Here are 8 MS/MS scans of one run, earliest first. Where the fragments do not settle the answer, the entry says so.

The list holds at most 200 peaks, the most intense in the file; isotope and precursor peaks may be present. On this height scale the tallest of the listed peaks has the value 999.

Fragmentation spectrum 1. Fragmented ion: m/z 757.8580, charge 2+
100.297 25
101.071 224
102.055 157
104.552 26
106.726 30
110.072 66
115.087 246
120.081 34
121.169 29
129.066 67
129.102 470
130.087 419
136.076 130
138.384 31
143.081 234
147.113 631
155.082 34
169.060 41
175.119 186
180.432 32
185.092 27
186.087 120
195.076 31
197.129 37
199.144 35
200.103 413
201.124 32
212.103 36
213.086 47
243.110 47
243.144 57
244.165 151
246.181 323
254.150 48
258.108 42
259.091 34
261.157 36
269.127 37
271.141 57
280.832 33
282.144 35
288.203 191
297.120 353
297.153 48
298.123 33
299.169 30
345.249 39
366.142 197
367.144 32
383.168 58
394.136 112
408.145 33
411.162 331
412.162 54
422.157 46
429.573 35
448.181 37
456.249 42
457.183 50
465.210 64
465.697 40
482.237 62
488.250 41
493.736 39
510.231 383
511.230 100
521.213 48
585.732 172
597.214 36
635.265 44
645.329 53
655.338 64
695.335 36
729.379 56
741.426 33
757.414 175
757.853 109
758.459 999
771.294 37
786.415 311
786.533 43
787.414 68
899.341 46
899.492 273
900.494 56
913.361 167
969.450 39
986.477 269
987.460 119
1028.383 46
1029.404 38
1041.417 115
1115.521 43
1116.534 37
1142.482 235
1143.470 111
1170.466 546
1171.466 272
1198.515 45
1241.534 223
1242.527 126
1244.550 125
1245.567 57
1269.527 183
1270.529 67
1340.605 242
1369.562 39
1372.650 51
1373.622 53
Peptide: AAGAEEYAQQEVVK + a sodium ion in place of a proton (+21.982 Da) (site open), 90%
Ion assignments:
| m/z | ion |
|---|---|
| 101.071 | Imm-Q |
| 102.055 | Imm-E |
| 115.087 | a2 |
| 129.102 | y1-H2O |
| 130.087 | y1-NH3 |
| 136.076 | Imm-Y |
| 143.081 | b2 |
| 147.113 | y1 |
| 200.103 | b3 |
| 243.144 | a4 |
| 246.181 | y2 |
| 271.141 | b4 |
| 345.249 | y3 |
| 422.157 | b5 |
| 757.853 | precursor^2 |
| 913.361 | b9 |
| 1041.417 | b10 |
| 1170.466 | b11 |
| 1171.466 | b11 isotope |
| 1241.534 | a12 |
| 1242.527 | a12 isotope |
| 1269.527 | b12 |
| 1270.529 | b12 isotope |
| 1372.650 | y12 |

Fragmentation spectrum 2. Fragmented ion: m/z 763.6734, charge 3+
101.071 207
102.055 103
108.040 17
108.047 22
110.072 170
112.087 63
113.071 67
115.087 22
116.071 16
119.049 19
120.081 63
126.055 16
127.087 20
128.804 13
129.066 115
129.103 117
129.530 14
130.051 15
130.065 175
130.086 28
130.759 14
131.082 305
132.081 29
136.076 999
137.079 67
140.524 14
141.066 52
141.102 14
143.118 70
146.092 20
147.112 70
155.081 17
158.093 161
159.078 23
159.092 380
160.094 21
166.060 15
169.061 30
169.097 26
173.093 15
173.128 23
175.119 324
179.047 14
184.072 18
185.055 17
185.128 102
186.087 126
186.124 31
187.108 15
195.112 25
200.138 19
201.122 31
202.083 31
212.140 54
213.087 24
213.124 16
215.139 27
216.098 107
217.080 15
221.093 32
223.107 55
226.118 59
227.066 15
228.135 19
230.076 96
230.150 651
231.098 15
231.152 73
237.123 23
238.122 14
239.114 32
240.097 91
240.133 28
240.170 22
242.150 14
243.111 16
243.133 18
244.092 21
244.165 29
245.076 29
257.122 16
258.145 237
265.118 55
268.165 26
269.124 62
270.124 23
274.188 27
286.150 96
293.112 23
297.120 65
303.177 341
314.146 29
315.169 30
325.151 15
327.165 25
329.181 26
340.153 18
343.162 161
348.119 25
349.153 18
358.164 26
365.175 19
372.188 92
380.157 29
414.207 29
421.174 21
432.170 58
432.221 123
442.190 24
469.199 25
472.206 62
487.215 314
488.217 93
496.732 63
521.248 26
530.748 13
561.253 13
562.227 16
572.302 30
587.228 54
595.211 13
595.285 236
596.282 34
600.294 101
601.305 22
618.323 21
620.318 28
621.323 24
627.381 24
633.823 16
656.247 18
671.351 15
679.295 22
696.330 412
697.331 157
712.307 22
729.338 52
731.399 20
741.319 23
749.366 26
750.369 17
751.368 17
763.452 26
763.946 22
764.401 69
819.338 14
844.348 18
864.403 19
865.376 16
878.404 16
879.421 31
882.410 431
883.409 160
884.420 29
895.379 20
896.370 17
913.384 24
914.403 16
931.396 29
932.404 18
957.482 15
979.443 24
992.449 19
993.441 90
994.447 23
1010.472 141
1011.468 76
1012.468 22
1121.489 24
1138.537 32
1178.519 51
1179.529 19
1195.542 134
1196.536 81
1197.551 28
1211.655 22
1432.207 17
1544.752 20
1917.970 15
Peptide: (cam)-TVNDLEDSYGQQWTYEQR, 85% or other, 15%
Ion assignments:
| m/z | ion |
|---|---|
| 101.071 | Imm-Q |
| 102.055 | Imm-E |
| 112.087 | Imm-R-NH3 |
| 131.082 | a1 |
| 136.076 | Imm-Y |
| 137.079 | Imm-Y isotope |
| 158.093 | y1-NH3 |
| 159.078 | b1 |
| 159.092 | Imm-W |
| 160.094 | Imm-W isotope |
| 175.119 | y1 |
| 186.087 | internal GQ |
| 202.083 | internal ND-CO |
| 215.139 | internal LE-CO |
| 217.080 | internal ED-CO |
| 221.093 | internal YG |
| 227.066 | internal ED-H2O |
| 230.076 | internal ND |
| 230.150 | a2 |
| 231.152 | a2 isotope |
| 237.123 | internal TY-CO |
| 240.133 | b2-H2O |
| 243.133 | internal LE |
| 245.076 | internal ED |
| 257.122 | internal QQ |
| 258.145 | b2 |
| 265.118 | internal TY |
| 286.150 | y2-NH3 |
| 293.112 | internal YE |
| 303.177 | y2 |
| 314.146 | internal GQQ |
| 340.153 | y5-NH3^2 |
| 343.162 | internal NDL |
| 349.153 | internal YGQ |
| 358.164 | internal DLE |
| 372.188 | b3 |
| 414.207 | y3-H2O |
| 421.174 | internal YEQ |
| 432.221 | y3 |
| 469.199 | b4-H2O |
| 472.206 | internal NDLE |
| 487.215 | b4 |
| 488.217 | b4 isotope |
| 496.732 | y7-H2O^2 |
| 561.253 | y8-NH3^2 |
| 572.302 | a5 |
| 595.285 | y4 |
| 600.294 | b5 |
| 679.295 | y5-NH3 |
| 696.330 | y5 |
| 697.331 | y5 isotope |
| 712.307 | b6-NH3 |
| 729.338 | b6 |
| 864.403 | y6-H2O |
| 865.376 | y6-NH3 |
| 882.410 | y6 |
| 883.409 | y6 isotope |
| 913.384 | b8-H2O |
| 931.396 | b8 |
| 932.404 | b8 isotope |
| 992.449 | y7-H2O |
| 993.441 | y7-NH3 |
| 994.447 | y7-NH3 isotope |
| 1010.472 | y7 |
| 1011.468 | y7 isotope |
| 1012.468 | y7 2nd isotope |
| 1121.489 | y8-NH3 |
| 1138.537 | y8 |
| 1178.519 | y9-NH3 |
| 1179.529 | y9-NH3 isotope |
| 1195.542 | y9 |
| 1196.536 | y9 isotope |

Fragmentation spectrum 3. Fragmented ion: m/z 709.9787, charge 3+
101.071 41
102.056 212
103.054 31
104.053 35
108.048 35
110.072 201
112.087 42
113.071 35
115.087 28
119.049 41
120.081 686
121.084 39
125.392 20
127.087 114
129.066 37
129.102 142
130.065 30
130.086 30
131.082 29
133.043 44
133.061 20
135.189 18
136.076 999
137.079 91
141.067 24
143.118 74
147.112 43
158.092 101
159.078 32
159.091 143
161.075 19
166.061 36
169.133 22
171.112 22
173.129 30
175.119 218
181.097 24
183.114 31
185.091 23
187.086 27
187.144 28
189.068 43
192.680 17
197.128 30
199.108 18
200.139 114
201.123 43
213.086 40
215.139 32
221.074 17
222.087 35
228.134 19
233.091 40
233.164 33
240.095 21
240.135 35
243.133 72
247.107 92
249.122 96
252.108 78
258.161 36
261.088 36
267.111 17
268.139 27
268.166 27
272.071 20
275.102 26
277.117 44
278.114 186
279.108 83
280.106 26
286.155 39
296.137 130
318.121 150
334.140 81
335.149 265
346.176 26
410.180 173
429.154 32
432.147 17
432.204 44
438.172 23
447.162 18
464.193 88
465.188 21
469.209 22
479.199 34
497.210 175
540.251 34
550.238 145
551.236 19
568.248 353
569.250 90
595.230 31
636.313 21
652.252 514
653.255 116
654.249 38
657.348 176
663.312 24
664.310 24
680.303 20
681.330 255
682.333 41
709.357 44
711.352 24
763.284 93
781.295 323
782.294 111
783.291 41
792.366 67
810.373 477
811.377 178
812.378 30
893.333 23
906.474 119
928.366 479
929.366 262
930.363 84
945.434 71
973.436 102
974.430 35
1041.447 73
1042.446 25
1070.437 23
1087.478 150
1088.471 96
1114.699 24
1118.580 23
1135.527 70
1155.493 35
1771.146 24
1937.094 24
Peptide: (cam)-THNSALEYNIFEGMEC(cam)R, 90%
Ion assignments:
| m/z | ion |
|---|---|
| 102.056 | Imm-E |
| 104.053 | Imm-M |
| 110.072 | Imm-H |
| 112.087 | Imm-R-NH3 |
| 120.081 | Imm-F |
| 121.084 | Imm-F isotope |
| 131.082 | a1 |
| 133.043 | Imm-C(cam) |
| 136.076 | Imm-Y |
| 137.079 | Imm-Y isotope |
| 158.092 | y1-NH3 |
| 159.078 | b1 |
| 161.075 | internal GM-CO |
| 175.119 | y1 |
| 189.068 | internal GM |
| 200.139 | internal NI-CO |
| 215.139 | internal LE-CO |
| 228.134 | internal NI |
| 243.133 | internal LE |
| 249.122 | internal FE-CO |
| 252.108 | internal HN |
| 261.088 | internal ME |
| 268.139 | a2 |
| 277.117 | internal FE |
| 278.114 | internal YN |
| 296.137 | b2 |
| 318.121 | y2-NH3 |
| 334.140 | internal FEG |
| 335.149 | y2 |
| 410.180 | b3 |
| 447.162 | y3-NH3 |
| 464.193 | y3 |
| 479.199 | b4-H2O |
| 497.210 | b4 |
| 540.251 | a5 |
| 550.238 | b5-H2O |
| 551.236 | b5-H2O isotope |
| 568.248 | b5 |
| 569.250 | b5 isotope |
| 595.230 | y4 |
| 652.252 | y5 |
| 653.255 | y5 isotope |
| 681.330 | b6 |
| 682.333 | b6 isotope |
| 763.284 | y6-H2O |
| 781.295 | y6 |
| 782.294 | y6 isotope |
| 783.291 | y6 2nd isotope |
| 792.366 | b7-H2O |
| 810.373 | b7 |
| 811.377 | b7 isotope |
| 812.378 | b7 2nd isotope |
| 928.366 | y7 |
| 929.366 | y7 isotope |
| 930.363 | y7 2nd isotope |
| 973.436 | b8 |
| 1041.447 | y8 |
| 1042.446 | y8 isotope |
| 1087.478 | b9 |
| 1155.493 | y9 |

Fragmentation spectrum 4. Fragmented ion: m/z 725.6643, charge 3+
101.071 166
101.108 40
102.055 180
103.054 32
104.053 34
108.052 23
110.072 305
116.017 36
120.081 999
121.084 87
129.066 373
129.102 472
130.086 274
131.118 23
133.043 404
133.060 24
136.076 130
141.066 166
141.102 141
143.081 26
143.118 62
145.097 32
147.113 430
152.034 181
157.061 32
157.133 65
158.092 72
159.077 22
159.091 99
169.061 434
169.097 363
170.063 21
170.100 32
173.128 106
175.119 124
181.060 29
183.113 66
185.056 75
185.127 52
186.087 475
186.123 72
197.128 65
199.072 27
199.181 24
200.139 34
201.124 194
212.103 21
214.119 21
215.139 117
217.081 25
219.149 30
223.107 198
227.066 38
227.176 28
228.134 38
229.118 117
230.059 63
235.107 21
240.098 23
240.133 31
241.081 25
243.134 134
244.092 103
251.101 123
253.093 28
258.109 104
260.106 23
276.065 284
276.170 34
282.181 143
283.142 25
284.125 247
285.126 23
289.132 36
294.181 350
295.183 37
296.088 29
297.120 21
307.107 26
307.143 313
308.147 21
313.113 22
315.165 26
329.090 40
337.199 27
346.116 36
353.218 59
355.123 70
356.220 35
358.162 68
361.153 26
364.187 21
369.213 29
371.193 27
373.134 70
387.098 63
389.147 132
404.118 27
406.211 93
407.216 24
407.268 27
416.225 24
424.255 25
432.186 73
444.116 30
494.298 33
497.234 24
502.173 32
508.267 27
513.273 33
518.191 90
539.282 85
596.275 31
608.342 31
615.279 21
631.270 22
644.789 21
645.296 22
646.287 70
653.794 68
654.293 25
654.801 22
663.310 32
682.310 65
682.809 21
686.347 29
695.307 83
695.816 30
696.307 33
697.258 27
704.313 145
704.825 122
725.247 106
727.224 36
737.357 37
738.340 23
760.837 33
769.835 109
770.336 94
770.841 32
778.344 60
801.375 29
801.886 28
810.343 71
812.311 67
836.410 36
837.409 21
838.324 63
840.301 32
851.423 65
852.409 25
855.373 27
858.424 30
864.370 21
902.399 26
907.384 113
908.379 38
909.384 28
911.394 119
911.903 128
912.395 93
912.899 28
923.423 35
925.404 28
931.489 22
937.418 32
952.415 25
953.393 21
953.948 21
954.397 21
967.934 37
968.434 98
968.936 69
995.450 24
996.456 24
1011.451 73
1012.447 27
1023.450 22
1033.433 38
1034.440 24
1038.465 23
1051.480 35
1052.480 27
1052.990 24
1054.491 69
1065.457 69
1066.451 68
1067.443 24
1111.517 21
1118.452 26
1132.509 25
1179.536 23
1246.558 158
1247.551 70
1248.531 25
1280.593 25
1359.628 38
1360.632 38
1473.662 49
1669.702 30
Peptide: no peptide assigned

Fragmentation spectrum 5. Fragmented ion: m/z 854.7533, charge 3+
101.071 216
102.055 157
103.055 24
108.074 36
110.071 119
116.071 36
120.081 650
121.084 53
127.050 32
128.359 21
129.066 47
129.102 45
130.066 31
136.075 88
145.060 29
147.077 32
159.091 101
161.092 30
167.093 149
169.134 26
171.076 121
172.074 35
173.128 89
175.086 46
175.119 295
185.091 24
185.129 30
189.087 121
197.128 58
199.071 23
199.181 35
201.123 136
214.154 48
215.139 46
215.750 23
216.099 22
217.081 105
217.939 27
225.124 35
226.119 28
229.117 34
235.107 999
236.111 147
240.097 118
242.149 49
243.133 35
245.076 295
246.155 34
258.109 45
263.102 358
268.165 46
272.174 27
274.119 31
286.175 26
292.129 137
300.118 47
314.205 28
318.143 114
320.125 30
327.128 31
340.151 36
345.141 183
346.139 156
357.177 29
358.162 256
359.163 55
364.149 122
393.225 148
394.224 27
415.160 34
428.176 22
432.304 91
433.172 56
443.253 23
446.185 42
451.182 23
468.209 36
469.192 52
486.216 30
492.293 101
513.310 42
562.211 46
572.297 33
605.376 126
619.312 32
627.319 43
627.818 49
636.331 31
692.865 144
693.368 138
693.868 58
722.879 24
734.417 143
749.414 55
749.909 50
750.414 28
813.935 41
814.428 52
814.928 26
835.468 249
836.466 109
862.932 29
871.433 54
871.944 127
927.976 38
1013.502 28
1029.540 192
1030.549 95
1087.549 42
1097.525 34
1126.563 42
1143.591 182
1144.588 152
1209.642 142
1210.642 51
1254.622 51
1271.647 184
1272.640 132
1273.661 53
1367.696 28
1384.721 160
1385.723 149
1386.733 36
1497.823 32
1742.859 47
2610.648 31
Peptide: DFTSEQIDEILQNH(cam)TEIVFAR, 90%
Ion assignments:
| m/z | ion |
|---|---|
| 101.071 | Imm-Q |
| 102.055 | Imm-E |
| 110.071 | Imm-H |
| 120.081 | Imm-F |
| 121.084 | Imm-F isotope |
| 161.092 | internal TS-CO |
| 171.076 | internal TS-H2O |
| 175.119 | y1 |
| 189.087 | internal TS |
| 199.071 | internal SE-H2O |
| 201.123 | internal ID-CO |
| 214.154 | internal QI-CO |
| 215.139 | internal EI-CO |
| 217.081 | internal SE |
| 225.124 | internal EI-H2O |
| 229.117 | internal ID |
| 235.107 | a2 |
| 236.111 | a2 isotope |
| 240.097 | internal EQ-H2O |
| 242.149 | internal QI |
| 243.133 | internal EI |
| 245.076 | internal DE |
| 246.155 | y2 |
| 258.109 | internal EQ |
| 263.102 | b2 |
| 327.128 | internal SEQ-H2O |
| 340.151 | internal IDE-H2O |
| 345.141 | internal SEQ |
| 346.139 | b3-H2O |
| 357.177 | internal QID |
| 358.162 | internal IDE |
| 359.163 | internal IDE isotope |
| 364.149 | b3 |
| 393.225 | y3 |
| 394.224 | y3 isotope |
| 433.172 | b4-H2O |
| 446.185 | internal TSEQ |
| 451.182 | b4 |
| 486.216 | internal EQID |
| 492.293 | y4 |
| 562.211 | b5-H2O |
| 572.297 | y9^2 |
| 605.376 | y5 |
| 627.319 | y10-H2O^2 |
| 627.818 | y10-NH3^2 |
| 636.331 | y10^2 |
| 692.865 | y11^2 |
| 693.368 | y11^2 isotope |
| 693.868 | y11^2 2nd isotope |
| 734.417 | y6 |
| 749.414 | y12^2 |
| 749.909 | y12^2 isotope |
| 750.414 | y12^2 2nd isotope |
| 813.935 | y13^2 |
| 835.468 | y7 |
| 836.466 | y7 isotope |
| 862.932 | y14-NH3^2 |
| 871.433 | y14^2 |
| 927.976 | y15^2 |
| 1029.540 | y8 |
| 1030.549 | y8 isotope |
| 1126.563 | y9-NH3 |
| 1143.591 | y9 |
| 1144.588 | y9 isotope |
| 1254.622 | y10-NH3 |
| 1271.647 | y10 |
| 1272.640 | y10 isotope |
| 1367.696 | y11-NH3 |
| 1384.721 | y11 |
| 1385.723 | y11 isotope |
| 1386.733 | y11 2nd isotope |
| 1497.823 | y12 |

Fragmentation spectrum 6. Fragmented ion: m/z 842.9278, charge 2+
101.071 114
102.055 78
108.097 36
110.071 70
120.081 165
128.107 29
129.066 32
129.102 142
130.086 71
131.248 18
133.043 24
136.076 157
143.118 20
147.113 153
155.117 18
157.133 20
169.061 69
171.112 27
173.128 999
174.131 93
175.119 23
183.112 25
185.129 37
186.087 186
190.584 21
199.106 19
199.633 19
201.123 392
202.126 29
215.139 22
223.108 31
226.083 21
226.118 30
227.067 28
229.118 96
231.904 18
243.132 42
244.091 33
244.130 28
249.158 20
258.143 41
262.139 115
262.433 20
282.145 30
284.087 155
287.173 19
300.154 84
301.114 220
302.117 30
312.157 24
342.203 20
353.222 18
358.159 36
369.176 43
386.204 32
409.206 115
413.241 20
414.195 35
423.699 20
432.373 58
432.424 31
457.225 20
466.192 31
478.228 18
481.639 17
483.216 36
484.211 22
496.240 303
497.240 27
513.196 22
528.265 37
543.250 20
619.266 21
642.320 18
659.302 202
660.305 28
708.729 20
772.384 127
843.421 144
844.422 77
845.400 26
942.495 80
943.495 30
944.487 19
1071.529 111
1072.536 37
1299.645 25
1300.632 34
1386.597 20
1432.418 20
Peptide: SIGQDIEVALYSFDK, 99%
Ion assignments:
| m/z | ion |
|---|---|
| 101.071 | Imm-Q |
| 102.055 | Imm-E |
| 120.081 | Imm-F |
| 129.102 | y1-H2O |
| 130.086 | y1-NH3 |
| 136.076 | Imm-Y |
| 143.118 | internal IG-CO |
| 147.113 | y1 |
| 157.133 | internal AL-CO |
| 171.112 | internal IG |
| 173.128 | a2 |
| 174.131 | a2 isotope |
| 183.112 | b2-H2O |
| 185.129 | internal AL |
| 186.087 | internal GQ |
| 201.123 | b2 |
| 202.126 | b2 isotope |
| 215.139 | internal IE-CO |
| 229.118 | internal DI |
| 243.132 | internal IE |
| 244.091 | internal QD |
| 244.130 | y2-H2O |
| 258.143 | b3 |
| 262.139 | y2 |
| 282.145 | internal EVA-H2O |
| 300.154 | internal EVA |
| 301.114 | internal GQD |
| 302.117 | internal GQD isotope |
| 342.203 | internal IEV |
| 358.159 | internal DIE |
| 369.176 | b4-NH3 |
| 386.204 | b4 |
| 409.206 | y3 |
| 413.241 | internal IEVA |
| 414.195 | internal IGQD |
| 457.225 | internal DIEV |
| 478.228 | y4-H2O |
| 483.216 | b5-H2O |
| 484.211 | b5-NH3 |
| 496.240 | y4 |
| 497.240 | y4 isotope |
| 513.196 | internal YSFD |
| 659.302 | y5 |
| 660.305 | y5 isotope |
| 772.384 | y6 |
| 942.495 | y8 |
| 943.495 | y8 isotope |
| 1071.529 | y9 |
| 1072.536 | y9 isotope |
| 1299.645 | y11 |

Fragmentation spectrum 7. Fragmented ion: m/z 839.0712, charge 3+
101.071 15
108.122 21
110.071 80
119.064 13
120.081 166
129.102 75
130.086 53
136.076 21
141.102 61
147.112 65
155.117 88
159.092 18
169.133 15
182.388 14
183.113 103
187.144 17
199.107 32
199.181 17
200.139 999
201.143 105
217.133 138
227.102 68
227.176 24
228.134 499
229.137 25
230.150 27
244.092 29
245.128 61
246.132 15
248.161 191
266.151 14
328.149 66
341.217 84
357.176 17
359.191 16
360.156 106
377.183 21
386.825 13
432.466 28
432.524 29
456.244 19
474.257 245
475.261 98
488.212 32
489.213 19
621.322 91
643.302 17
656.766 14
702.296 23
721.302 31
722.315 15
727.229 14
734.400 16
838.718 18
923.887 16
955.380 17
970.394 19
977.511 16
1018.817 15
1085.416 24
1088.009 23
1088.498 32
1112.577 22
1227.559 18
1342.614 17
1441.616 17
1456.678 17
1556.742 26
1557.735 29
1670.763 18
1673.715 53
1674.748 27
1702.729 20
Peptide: NIIPFDQMTIDDLNEIFPETK with a sodium ion in place of a proton (+21.982 Da); the site is not settled, 90%
Ion assignments:
| m/z | ion |
|---|---|
| 101.071 | Imm-Q |
| 120.081 | Imm-F |
| 129.102 | y1-H2O |
| 130.086 | y1-NH3 |
| 147.112 | y1 |
| 199.107 | internal PE-CO |
| 199.181 | internal II-CO |
| 200.139 | a2 |
| 201.143 | a2 isotope |
| 217.133 | internal PF-CO |
| 227.102 | internal PE |
| 227.176 | internal II |
| 228.134 | b2 |
| 229.137 | b2 isotope |
| 230.150 | y2-H2O |
| 244.092 | internal DQ |
| 245.128 | internal PF |
| 246.132 | internal PF isotope |
| 248.161 | y2 |
| 328.149 | internal PET |
| 341.217 | b3 |
| 359.191 | y3-H2O |
| 360.156 | internal PFD |
| 456.244 | y4-H2O |
| 474.257 | y4 |
| 475.261 | y4 isotope |
| 488.212 | internal PFDQ |
| 489.213 | internal PFDQ isotope |
| 621.322 | y5 |
| 734.400 | y6 |
| 1088.009 | y18^2 |
| 1342.614 | y11 |
| 1556.742 | y13 |
| 1557.735 | y13 isotope |
| 1670.763 | y14-NH3 |

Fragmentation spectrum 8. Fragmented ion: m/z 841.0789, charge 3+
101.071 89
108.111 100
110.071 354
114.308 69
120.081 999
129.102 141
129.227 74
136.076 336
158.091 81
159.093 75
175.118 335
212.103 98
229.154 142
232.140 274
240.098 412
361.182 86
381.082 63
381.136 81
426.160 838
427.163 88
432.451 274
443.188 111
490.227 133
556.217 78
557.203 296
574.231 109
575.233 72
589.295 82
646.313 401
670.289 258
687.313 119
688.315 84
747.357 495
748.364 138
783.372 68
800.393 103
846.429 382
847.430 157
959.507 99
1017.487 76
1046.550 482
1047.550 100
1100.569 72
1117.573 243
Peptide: (cam)-QAADMILLDDNFASIVTGVEEGR, 60% or QAAD(cam)MILLDDNFASIVTGVEEGR, 10% or other, 30%
Ion assignments for the leading candidate:
| m/z | ion |
|---|---|
| 101.071 | Imm-Q |
| 120.081 | Imm-F |
| 158.091 | a1 |
| 175.118 | y1 |
| 232.140 | y2 |
| 240.098 | b2-NH3 |
| 361.182 | y3 |
| 426.160 | b4-NH3 |
| 427.163 | b4-NH3 isotope |
| 443.188 | b4 |
| 490.227 | y4 |
| 556.217 | b5-H2O |
| 557.203 | b5-NH3 |
| 574.231 | b5 |
| 575.233 | b5 isotope |
| 589.295 | y5 |
| 646.313 | y6 |
| 670.289 | b6-NH3 |
| 687.313 | b6 |
| 688.315 | b6 isotope |
| 747.357 | y7 |
| 748.364 | y7 isotope |
| 783.372 | b7-NH3 |
| 800.393 | b7 |
| 846.429 | y8 |
| 847.430 | y8 isotope |
| 959.507 | y9 |
| 1046.550 | y10 |
| 1047.550 | y10 isotope |
| 1100.569 | y11-NH3 |
| 1117.573 | y11 |

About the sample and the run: The sample analysed here came from Mus musculus. Conditions of this sample: strain: C57BL/6J; material: hippocampus; time: 7 days after status epilepticus induction. Digestion was done with trypsin. Acquisition instrument: Q Exactive.